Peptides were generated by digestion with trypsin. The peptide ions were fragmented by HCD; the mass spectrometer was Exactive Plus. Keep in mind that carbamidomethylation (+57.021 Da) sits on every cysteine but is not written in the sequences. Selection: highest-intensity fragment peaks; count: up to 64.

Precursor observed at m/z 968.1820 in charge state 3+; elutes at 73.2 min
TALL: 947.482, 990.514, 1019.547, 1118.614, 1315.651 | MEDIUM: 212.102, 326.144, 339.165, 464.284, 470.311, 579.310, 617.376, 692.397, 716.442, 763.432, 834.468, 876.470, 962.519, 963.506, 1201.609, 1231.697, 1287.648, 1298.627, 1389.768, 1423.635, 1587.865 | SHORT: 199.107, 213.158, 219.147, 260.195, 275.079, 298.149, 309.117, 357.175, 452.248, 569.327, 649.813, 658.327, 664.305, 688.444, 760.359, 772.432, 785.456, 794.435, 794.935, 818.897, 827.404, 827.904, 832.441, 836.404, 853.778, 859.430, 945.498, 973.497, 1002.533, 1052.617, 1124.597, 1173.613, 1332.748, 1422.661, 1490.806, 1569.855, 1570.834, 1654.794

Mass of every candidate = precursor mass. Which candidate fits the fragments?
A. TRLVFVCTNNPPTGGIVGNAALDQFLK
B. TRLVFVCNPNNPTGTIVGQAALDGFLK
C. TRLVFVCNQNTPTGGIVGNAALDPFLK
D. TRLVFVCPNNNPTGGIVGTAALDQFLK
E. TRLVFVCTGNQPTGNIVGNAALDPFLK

B, peptide TRLVFVCNPNNPTGTIVGQAALDGFLK. Totals of matched b and y ions: 9 for A, 23 for B, 7 for C, 15 for D and 6 for E.

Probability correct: 99%
Matched peaks: int. PT = 199.107; int. NP = 212.102; int. LV = 213.158; y2 = 260.195; int. CN = 275.079; int. NPN = 326.144; int. PTGT = 357.175; y4 = 464.284; b4 = 470.311; int. PTGTIV = 569.327; y5 = 579.310; b5 = 617.376; b11-NH3^2 = 649.813; b11^2 = 658.327; a6 = 688.444; y6 = 692.397; b6 = 716.442; y7 = 763.432; y16^2 = 794.435; y16^2 13C = 794.935; b15-H2O^2 = 827.404; b15-NH3^2 = 827.904; y8 = 834.468; b7 = 876.470; y9-NH3 = 945.498; y9 = 962.519; b8 = 990.514; y10 = 1019.547; y11 = 1118.614; a10 = 1173.613; b10 = 1201.609; y12 = 1231.697; a11 = 1287.648; b11-NH3 = 1298.627; b11 = 1315.651; y13 = 1332.748; y14 = 1389.768; y15 = 1490.806; y16-H2O = 1569.855; y16-NH3 = 1570.834; y16 = 1587.865; b15-NH3 = 1654.794